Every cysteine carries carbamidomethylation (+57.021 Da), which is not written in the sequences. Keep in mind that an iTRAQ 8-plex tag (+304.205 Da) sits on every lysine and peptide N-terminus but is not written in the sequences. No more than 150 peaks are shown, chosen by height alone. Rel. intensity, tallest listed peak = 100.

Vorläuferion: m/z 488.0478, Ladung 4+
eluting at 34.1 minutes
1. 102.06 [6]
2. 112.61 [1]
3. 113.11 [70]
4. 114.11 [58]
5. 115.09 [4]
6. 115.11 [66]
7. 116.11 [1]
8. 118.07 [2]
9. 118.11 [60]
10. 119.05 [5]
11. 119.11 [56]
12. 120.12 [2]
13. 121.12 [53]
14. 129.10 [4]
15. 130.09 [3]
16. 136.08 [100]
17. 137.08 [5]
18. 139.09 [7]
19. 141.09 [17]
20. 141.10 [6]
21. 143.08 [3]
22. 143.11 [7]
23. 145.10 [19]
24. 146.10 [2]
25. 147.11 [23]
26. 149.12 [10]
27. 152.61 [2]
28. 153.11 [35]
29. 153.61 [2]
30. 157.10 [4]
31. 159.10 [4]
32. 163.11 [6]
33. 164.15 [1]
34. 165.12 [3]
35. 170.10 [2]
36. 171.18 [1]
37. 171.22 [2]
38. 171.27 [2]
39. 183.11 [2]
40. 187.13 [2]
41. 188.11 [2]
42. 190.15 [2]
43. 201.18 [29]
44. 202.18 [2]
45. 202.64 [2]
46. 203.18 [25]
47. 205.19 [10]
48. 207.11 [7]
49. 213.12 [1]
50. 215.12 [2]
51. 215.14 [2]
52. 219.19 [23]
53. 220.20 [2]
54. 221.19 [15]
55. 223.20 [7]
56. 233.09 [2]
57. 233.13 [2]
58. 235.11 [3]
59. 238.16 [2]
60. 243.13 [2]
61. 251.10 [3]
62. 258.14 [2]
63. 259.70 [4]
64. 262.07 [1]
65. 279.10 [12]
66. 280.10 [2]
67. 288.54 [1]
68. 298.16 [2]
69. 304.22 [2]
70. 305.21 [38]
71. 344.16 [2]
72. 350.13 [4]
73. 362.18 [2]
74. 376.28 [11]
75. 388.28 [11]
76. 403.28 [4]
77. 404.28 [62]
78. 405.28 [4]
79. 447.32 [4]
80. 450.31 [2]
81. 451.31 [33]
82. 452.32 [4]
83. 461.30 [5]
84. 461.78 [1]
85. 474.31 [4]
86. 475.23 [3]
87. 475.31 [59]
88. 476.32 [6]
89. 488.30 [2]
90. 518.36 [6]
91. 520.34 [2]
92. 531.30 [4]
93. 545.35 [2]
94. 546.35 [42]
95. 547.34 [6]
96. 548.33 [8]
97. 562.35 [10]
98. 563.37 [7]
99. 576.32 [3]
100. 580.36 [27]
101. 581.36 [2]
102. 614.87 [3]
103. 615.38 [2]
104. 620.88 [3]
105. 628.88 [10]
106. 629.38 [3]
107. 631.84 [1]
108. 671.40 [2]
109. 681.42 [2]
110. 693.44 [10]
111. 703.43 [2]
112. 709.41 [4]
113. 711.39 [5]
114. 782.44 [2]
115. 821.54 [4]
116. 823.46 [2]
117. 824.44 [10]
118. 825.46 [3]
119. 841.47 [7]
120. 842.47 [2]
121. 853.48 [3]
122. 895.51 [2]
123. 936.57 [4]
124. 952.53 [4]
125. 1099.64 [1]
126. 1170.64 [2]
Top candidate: VAAYDKLEK
Conf.: 0.99
Formula: C68[13C]21H149N20[15N]3O24 | Explained intensity: 67% | Bond coverage: 8 of 8
Assignments: 451.31 y1+, 580.36 y2+, 693.44 y3+, 563.37 y4++, 620.88 y5++, 404.28 b1+, 475.31 b2+, 546.35 b3+, 709.41 b4+, 824.44 b5+, 628.88 b6++, 562.35 y2-H2O+, 376.28 a1+, 447.32 a2+, 518.36 a3+, 681.42 a4+, 115.09 AA-CO internal, 143.08 AA internal, 207.11 AY-CO internal, 235.11 AY internal, 243.13 LE internal, 520.34 DK-CO internal, 548.33 DK internal, 711.39 YDK internal, 102.06 immonium E, 136.08 immonium Y, 305.21 tag ion, 113.11 reporter, 114.11 reporter, 115.11 reporter, 116.11 reporter, 118.11 reporter, 119.11 reporter, 120.12 reporter, 121.12 reporter, 137.08 immonium Y isotope, 405.28 b1+ isotope, 452.32 y1+ isotope, 476.32 b2+ isotope, 581.36 y2+ isotope, 629.38 b6++ isotope

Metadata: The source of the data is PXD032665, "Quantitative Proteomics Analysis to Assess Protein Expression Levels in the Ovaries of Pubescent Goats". Origin (species): Capra hircus. Recorded for this sample: strain: Anhui white goat; material: ovary; itraq mix: prepubertal and pubertal ovaries. The protease here was trypsin. Acquisition was done on Q Exactive HF.